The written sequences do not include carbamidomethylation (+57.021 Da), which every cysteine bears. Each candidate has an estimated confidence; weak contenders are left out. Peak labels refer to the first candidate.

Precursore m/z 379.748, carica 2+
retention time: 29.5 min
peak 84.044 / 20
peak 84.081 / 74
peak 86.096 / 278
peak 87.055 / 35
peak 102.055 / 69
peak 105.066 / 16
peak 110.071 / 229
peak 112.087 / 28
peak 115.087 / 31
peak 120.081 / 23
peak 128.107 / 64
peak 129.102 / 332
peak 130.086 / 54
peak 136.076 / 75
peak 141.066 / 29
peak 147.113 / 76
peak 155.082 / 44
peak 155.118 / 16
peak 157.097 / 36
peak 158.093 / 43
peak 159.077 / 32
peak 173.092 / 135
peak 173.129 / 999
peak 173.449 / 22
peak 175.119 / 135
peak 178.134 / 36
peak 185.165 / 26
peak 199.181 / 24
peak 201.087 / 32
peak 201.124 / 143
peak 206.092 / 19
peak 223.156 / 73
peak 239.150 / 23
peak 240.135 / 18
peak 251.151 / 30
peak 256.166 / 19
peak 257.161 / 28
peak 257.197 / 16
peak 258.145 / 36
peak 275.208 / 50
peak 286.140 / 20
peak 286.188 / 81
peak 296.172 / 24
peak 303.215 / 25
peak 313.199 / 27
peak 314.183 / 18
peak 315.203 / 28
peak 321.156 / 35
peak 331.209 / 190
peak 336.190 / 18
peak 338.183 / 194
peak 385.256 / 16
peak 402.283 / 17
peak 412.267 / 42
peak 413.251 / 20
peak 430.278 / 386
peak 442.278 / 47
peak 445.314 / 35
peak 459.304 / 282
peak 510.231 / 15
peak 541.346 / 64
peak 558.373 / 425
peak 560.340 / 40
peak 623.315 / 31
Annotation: 147.11 -> y(1) +K; 303.22 -> y(2) +R; 402.28 -> y(3) +V; 459.30 -> y(4) +G; 558.37 -> y(5) +V; 201.12 -> b(2) +SI; 129.10 -> y(1)-18; 130.09 -> y(1)-17; 286.19 -> y(2)-17; 385.26 -> y(3)-17; 442.28 -> y(4)-17; 541.35 -> y(5)-17; 173.13 -> a(2); 157.10 -> int VG; 256.17 -> int VGV; 313.20 -> int GVR; 412.27 -> int VGVR; 84.08 -> immonium K-17; 86.10 -> immonium L/I; 112.09 -> immonium R-17
ID: SIVGVRK
Confidence: 0.98
Modified residues: none
Molecular formula: C33H63N11O9
Explained intensity: 55%
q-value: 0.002
From protein: Precorrin-8X methylmutase (cbiC, D5RA12)
Residues: 117-123
Observed mass: 757.481 Da
Stretches of unproven order: S1-I2

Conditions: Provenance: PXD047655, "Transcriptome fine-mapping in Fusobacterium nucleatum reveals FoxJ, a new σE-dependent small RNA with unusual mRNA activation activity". Sample species: Fusobacterium nucleatum subsp. nucleatum ATCC 23726. Conditions of this sample: strain: ATCC 23726; material: cells; genome: NZ_CP028109.1. Digestion was done with trypsin. Run on Orbitrap Fusion, fragmented with HCD.